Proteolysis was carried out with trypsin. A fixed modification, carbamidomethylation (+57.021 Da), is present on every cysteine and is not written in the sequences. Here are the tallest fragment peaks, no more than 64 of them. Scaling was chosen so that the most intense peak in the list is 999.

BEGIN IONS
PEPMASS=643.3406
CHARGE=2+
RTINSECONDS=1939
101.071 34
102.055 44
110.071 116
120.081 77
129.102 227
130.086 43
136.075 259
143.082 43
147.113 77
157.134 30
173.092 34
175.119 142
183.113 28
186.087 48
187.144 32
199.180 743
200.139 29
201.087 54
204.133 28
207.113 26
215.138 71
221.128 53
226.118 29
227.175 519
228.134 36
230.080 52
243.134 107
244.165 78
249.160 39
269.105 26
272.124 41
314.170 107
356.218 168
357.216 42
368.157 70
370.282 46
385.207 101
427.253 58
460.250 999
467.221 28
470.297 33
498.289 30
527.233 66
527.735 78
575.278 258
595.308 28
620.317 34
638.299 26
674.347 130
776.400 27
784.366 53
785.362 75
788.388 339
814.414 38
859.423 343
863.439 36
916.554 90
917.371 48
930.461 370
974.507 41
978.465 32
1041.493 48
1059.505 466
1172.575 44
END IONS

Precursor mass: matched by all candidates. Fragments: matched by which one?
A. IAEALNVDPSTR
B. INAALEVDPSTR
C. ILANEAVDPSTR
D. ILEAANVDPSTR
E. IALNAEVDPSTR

D
Totals of matched b and y ions: 9 for A, 6 for B, 7 for C, 13 for D and 5 for E.

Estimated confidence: near certain, 99%
Fragment ions: 102.055 imm. E; 143.082 int. AA; 173.092 int. EA-CO; 175.119 y1; 186.087 int. AN; 199.180 a2; 201.087 int. EA; 215.138 int. LE-CO; 227.175 b2; 243.134 int. LE; 272.124 int. EAA; 314.170 int. LEA; 356.218 b3; 385.207 int. LEAA; 427.253 b4; 460.250 y4; 470.297 a5; 498.289 b5; 575.278 y5; 595.308 b6-NH3; 674.347 y6; 788.388 y7; 859.423 y8; 930.461 y9; 1041.493 y10-H2O; 1059.505 y10; 1172.575 y11